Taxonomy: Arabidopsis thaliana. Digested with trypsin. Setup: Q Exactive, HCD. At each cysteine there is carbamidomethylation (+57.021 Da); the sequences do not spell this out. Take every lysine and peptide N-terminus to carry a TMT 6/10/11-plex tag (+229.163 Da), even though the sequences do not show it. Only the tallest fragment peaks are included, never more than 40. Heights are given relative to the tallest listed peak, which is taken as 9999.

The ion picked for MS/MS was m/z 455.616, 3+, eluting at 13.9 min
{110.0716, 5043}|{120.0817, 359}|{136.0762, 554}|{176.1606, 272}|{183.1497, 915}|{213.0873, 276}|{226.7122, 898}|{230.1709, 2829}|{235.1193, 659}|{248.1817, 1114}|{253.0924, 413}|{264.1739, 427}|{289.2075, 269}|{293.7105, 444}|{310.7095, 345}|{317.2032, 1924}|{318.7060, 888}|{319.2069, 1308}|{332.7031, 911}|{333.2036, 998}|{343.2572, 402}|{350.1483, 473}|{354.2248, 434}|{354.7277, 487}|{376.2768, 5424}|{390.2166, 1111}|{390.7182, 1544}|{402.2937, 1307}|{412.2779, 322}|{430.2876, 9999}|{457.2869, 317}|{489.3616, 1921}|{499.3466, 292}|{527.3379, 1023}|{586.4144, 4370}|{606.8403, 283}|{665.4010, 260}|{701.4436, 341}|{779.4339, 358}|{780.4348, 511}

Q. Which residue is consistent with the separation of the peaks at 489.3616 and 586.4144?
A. Difference 97.0528, in line with proline (P) (residue mass 97.0528).

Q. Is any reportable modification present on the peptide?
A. Nope.

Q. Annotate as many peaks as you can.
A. 110.0716 imm(H), 213.0873 internal DP, 230.1709 intact tag, 235.1193 internal PH, 253.0924 internal HD, 289.2075 a1+, 293.7105 y3++, 317.2032 b1+, 332.7031 b4++, 350.1483 internal PHD, 376.2768 y1+, 390.2166 b5++, 402.2937 a2+, 412.2779 b2-H2O+, 430.2876 b2+, 489.3616 y2+, 499.3466 a3+, 527.3379 b3+, 586.4144 y3+, 701.4436 y4+, 779.4339 b5+

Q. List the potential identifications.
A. SLPHDPIK
Confidence: 0.90

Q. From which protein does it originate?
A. Threonine--tRNA ligase, mitochondrial 1 (THRRS, O04630), residues 69 to 76 (other genes whose proteins hold it: 3).

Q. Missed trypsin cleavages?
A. No missed sites.